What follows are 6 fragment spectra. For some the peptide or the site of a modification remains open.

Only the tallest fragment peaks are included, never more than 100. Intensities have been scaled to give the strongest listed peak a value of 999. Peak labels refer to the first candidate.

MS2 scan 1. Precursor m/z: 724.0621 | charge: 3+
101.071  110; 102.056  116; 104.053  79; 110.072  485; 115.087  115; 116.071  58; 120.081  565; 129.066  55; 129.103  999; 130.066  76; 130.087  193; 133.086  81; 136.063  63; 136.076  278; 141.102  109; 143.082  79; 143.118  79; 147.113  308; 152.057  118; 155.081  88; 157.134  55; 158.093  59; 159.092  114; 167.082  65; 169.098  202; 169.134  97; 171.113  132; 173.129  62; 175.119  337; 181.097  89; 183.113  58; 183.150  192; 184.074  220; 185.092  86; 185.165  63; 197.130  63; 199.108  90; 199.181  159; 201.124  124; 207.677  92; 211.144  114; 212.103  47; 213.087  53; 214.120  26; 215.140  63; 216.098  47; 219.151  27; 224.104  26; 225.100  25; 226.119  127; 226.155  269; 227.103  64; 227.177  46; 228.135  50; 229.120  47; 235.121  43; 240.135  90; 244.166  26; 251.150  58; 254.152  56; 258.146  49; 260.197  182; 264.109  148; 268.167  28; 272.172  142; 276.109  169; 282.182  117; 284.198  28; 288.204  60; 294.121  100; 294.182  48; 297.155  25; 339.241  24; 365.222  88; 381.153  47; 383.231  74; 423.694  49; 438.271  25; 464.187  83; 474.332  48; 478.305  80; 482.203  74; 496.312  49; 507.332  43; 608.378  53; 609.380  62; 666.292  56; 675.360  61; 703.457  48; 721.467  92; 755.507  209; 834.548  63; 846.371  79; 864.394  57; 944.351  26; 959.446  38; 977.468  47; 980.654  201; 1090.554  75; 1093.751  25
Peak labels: 110.072 is immonium H, 129.103 is y1-H2O, 130.087 is y1-NH3, 147.113 is y1, 260.197 is y2, 294.121 is b3-H3PO4, 381.153 is b4-H3PO4, 474.332 is y4, 482.203 is b5-H3PO4, 666.292 is b7-H3PO4, 755.507 is y7, 864.394 is b9-H3PO4, 944.351 is b9-H2O, 977.468 is b10-H3PO4, 980.654 is y9, 1090.554 is b11-H3PO4, 1093.751 is y10
Ranked matches: {"S(+79.97)SHSTPSPTLLPKPAITILK with an M+2 precursor": "very weak, 35%", "SSHS(+79.97)TPSPTLLPKPAITILK with an M+2 precursor": "very weak, 20%", "SSHSTPS(+79.97)PTLLPKPAITILK with an M+2 precursor": "very weak, 15%", "SSHST(+79.97)PSPTLLPKPAITILK with an M+2 precursor": "very weak, 15%"}
The site of the modification is ambiguous.
Measured neutral mass: 2169.164 Da (M+2 peak)

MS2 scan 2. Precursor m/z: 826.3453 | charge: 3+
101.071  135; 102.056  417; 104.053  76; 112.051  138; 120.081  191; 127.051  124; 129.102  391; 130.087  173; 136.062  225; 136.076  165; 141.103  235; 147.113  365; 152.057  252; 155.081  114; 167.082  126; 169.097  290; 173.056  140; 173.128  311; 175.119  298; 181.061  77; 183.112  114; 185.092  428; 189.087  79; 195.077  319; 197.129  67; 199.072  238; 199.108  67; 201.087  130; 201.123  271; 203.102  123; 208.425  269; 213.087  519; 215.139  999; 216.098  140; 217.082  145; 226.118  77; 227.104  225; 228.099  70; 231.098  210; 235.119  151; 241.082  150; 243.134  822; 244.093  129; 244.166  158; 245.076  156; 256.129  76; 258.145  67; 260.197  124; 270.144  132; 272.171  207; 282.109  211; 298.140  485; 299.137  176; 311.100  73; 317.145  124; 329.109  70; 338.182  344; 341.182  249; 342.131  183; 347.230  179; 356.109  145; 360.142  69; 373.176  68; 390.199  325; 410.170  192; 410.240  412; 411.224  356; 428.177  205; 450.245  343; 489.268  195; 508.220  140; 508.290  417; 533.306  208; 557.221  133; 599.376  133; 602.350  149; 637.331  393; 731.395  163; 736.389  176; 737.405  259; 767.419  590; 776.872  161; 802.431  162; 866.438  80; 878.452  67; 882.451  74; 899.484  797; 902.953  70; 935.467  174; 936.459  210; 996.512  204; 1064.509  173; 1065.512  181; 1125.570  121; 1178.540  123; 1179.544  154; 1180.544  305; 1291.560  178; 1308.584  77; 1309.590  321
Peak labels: 102.056 is immonium E, 129.102 is y1-H2O, 130.087 is y1-NH3, 147.113 is y1, 173.056 is b2, 258.145 is y2-H2O, 329.109 is b4-H3PO4, 373.176 is y3-NH3, 390.199 is y3, 450.245 is y8²⁺, 489.268 is y4, 602.350 is y5, 731.395 is y6, 802.431 is y7, 882.451 is y8-NH3, 899.484 is y8
Ranked matches: {"GDSS(+79.97)AGSRPDS(+79.97)ATEVPAELVNEK with an M+1 precursor": "very weak, 20%", "GDSS(+79.97)AGSRPDSAT(+79.97)EVPAELVNEK with an M+1 precursor": "very weak, 15%", "GDS(+79.97)SAGSRPDS(+79.97)ATEVPAELVNEK with an M+1 precursor": "very weak, 10%", "GDSS(+79.97)AGS(+79.97)RPDSATEVPAELVNEK with an M+1 precursor": "very weak, 10%"}
The site of the modification is ambiguous.
Measured neutral mass: 2476.014 Da (M+1 peak)

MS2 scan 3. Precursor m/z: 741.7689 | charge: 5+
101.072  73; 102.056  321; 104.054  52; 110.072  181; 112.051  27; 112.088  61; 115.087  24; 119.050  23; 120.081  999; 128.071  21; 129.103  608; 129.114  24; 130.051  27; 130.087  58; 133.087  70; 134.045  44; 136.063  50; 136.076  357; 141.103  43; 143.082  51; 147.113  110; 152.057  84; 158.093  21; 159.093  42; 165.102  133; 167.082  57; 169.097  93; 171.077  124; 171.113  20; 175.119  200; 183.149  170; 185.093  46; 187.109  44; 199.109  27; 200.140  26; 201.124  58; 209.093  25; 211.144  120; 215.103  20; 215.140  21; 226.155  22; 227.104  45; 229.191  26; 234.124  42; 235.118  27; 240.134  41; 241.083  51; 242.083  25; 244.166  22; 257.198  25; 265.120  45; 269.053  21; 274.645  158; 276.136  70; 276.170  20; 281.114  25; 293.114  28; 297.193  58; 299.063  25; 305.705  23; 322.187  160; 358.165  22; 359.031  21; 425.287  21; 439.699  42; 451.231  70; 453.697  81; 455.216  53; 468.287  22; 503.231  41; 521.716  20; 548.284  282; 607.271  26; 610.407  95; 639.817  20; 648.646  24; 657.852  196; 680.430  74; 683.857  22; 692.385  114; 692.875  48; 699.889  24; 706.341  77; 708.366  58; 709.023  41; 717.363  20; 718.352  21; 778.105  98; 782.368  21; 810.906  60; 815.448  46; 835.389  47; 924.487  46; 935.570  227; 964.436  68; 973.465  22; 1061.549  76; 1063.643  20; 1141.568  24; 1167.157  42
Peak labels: 101.072 is immonium Q, 102.056 is immonium E, 112.088 is immonium R-NH3, 120.081 is immonium F, 129.103 is y1-H2O, 129.114 is immonium R, 130.087 is y1-NH3, 136.076 is immonium Y, 147.113 is y1, 171.077 is b2-H3PO4, 226.155 is y2-H2O, 244.166 is y2, 269.053 is b2, 297.193 is y5-NH3²⁺, 305.705 is y5²⁺, 425.287 is internal PAKK, 455.216 is internal PLED, 468.287 is y8²⁺, 610.407 is y5, 680.430 is y12²⁺, 778.105 is y20³⁺, 935.570 is y8
Ranked matches: {"S(+79.97)TPLEDVEEYEPLFKDDEQPAKKPEVPLRPK with an M+1 precursor": "weak, 45%", "ST(+79.97)PLEDVEEYEPLFKDDEQPAKKPEVPLRPK with an M+1 precursor": "very weak, 35%", "S(+79.97)TPLEDVEEYEPLFKDDEQ(+0.98)PAKKPEVPLRPK": "very weak, 10%"}
Measured neutral mass: 3703.808 Da (M+1 peak)

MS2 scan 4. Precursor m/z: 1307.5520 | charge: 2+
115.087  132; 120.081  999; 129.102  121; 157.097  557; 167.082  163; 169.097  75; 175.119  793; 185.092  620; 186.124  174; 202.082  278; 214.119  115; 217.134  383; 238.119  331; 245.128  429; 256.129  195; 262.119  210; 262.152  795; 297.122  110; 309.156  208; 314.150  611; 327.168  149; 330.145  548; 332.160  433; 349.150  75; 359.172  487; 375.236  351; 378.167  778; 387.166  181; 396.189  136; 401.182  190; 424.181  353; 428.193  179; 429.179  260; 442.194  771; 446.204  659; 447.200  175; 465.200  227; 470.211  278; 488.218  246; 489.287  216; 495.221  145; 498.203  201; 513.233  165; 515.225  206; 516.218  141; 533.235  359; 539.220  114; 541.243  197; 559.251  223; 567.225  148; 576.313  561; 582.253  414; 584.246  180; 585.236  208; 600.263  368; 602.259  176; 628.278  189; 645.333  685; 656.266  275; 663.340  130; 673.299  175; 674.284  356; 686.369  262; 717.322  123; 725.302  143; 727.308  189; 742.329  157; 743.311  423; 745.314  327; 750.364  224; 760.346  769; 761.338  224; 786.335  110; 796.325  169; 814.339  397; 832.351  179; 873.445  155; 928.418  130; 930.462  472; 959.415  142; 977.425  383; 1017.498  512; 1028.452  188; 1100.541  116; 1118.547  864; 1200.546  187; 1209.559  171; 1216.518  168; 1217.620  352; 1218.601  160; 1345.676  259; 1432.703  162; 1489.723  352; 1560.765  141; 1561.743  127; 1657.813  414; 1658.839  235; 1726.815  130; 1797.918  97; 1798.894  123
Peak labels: 120.081 is immonium F, 157.097 is a2, 167.082 is b2-H2O, 169.097 is internal PA, 175.119 is y1, 185.092 is b2, 202.082 is internal NS, 245.128 is y2-NH3, 262.119 is internal FN, 262.152 is y2, 314.150 is b3-H2O, 332.160 is b3, 349.150 is internal FNS, 359.172 is internal PFN, 375.236 is y3, 428.193 is b4-H2O, 429.179 is b4-NH3, 446.204 is b4, 489.287 is y4, 515.225 is b5-H2O, 516.218 is b5-NH3, 533.235 is b5, 576.313 is y5, 602.259 is b6-H2O, 645.333 is y6-H3PO4, 673.299 is b7-H2O, 674.284 is b7-NH3, 725.302 is y6-H2O, 743.311 is y6, 873.445 is y8-H3PO4, 928.418 is b10-H3PO4, 930.462 is y9-H3PO4, 1017.498 is y10-H3PO4, 1028.452 is y9, 1118.547 is y11-H3PO4, 1200.546 is b14-H3PO4, 1216.518 is y11, 1217.620 is y12-H3PO4, 1345.676 is y14-H3PO4, 1432.703 is y15-H3PO4, 1489.723 is y16-H3PO4, 1560.765 is y17-H3PO4
Ranked matches: {"SPFNSSAS(+79.97)PAGSGAVTSGLDS(+79.97)SNLSR with an M+1 precursor": "weak, 50%", "SPFNSSAS(+79.97)PAGSGAVTSGLDSS(+79.97)NLSR with an M+1 precursor": "very weak, 25%", "SPFNSS(+79.97)ASPAGSGAVTSGLDS(+79.97)SNLSR with an M+1 precursor": "very weak, 15%", "SPFNSS(+79.97)ASPAGSGAVTSGLDSS(+79.97)NLSR with an M+1 precursor": "very weak, 5%"}
The site of the modification is ambiguous.
Measured neutral mass: 2613.089 Da (M+1 peak)

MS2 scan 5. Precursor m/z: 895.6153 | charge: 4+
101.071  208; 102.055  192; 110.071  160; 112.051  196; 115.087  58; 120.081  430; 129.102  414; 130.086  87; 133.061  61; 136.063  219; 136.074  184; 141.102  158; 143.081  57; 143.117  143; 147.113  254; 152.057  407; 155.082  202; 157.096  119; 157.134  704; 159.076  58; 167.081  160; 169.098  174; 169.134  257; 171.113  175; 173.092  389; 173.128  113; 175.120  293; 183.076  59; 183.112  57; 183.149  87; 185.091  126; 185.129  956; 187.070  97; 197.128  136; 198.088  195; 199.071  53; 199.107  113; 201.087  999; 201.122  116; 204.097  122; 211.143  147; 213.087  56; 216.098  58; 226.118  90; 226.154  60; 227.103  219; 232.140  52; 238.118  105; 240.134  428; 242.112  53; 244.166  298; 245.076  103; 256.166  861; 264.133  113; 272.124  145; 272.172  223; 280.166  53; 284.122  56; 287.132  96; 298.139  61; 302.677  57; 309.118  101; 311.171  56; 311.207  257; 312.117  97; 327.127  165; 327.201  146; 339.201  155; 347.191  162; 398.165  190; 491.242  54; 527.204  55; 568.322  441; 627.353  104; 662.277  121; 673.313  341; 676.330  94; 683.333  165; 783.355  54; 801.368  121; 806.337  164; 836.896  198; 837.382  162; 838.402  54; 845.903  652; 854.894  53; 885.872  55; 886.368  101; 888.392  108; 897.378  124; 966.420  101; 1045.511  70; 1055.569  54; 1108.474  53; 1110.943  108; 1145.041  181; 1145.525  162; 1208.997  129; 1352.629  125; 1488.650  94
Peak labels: 101.071 is immonium Q, 102.055 is immonium E, 110.071 is immonium H, 129.102 is y1-H2O, 130.086 is y1-NH3, 147.113 is y1, 157.134 is a2, 185.129 is b2, 198.088 is internal SGA-H2O, 216.098 is internal SGA, 226.118 is internal GAP, 256.166 is b3, 272.124 is internal AEA, 327.127 is internal PND, 347.191 is y3, 398.165 is internal APND, 527.204 is internal PNDAE, 673.313 is y6, 783.355 is y8-H2O, 801.368 is y8, 888.392 is y9, 1110.943 is y21-H3PO4²⁺, 1208.997 is y23-H3PO4²⁺
Ranked matches: {"ALALAEAES(+79.97)QPVTES(+79.97)EAAHDEHEDSGAPNDAEK with an M+1 precursor": "weak, 50%", "ALALAEAES(+79.97)QPVT(+79.97)ESEAAHDEHEDSGAPNDAEK with an M+1 precursor": "very weak, 30%", "ALALAEAES(+79.97)Q(+0.98)PVTES(+79.97)EAAHDEHEDSGAPNDAEK": "very weak, 5%"}
Measured neutral mass: 3578.432 Da (M+1 peak)

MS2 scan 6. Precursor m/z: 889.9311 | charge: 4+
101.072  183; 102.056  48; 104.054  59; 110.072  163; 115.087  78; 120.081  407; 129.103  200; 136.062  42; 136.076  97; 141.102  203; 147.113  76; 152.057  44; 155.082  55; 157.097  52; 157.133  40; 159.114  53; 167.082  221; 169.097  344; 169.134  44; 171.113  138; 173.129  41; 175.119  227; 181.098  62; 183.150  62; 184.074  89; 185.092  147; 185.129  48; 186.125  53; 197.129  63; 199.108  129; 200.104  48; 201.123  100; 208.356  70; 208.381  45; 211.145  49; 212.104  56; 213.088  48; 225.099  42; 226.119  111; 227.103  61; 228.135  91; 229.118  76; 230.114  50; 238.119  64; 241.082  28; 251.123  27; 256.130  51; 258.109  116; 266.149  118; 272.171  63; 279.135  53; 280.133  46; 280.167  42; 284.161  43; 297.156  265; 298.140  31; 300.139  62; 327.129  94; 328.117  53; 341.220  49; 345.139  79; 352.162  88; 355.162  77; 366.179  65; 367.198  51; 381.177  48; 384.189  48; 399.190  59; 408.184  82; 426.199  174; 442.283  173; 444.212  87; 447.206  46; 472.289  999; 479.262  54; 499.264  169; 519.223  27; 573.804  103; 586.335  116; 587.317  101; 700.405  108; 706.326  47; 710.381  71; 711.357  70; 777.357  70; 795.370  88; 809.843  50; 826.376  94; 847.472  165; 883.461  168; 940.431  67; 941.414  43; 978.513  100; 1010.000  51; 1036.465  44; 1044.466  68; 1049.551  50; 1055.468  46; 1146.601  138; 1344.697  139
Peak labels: 101.072 is a1, 102.056 is immonium E, 104.054 is immonium M, 120.081 is immonium F, 175.119 is y1, 228.135 is y4-NH3²⁺, 230.114 is a2, 238.119 is internal SPA-H2O, 241.082 is b2-NH3, 256.130 is internal SPA, 258.109 is b2, 266.149 is internal SVP-H2O, 284.161 is internal SVP, 298.140 is internal PAQ(+0.98), 300.139 is internal PAM, 327.129 is b3-H2O, 328.117 is b3-NH3, 345.139 is b3, 355.162 is internal PEQ, 367.198 is internal PTPA, 426.199 is b4-H2O, 444.212 is b4, 447.206 is internal PAMF, 472.289 is y4, 573.804 is y10²⁺, 587.317 is y5, 700.405 is y6, 795.370 is b8-H3PO4, 847.472 is y7, 978.513 is y8, 1049.551 is y9, 1146.601 is y10, 1344.697 is y12
Ranked matches: {"QESVPQGS(+79.97)PEQAILSPAQ(+0.98)PSVPTPAMFIDPSLR with an M+1 precursor": "very weak, 30%", "QESVPQGS(+79.97)PEQ(+0.98)AILSPAQPSVPTPAMFIDPSLR with an M+1 precursor": "very weak, 25%", "QESVPQGS(+79.97)PEQAILSPAQPSVPTPAMFIDPSLR with an M+2 precursor": "very weak, 15%", "QESVPQ(+0.98)GS(+79.97)PEQAILSPAQPSVPTPAMFIDPSLR with an M+1 precursor": "very weak, 10%"}
The 1 Da shift has two readings: isotope or deamidation.
Measured neutral mass: 3555.695 Da (M+1 peak)

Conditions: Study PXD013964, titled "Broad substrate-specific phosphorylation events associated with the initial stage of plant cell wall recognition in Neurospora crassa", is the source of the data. Source organism: Neurospora crassa. The proteins had been digested by trypsin. Instrument for these spectra: Q Exactive.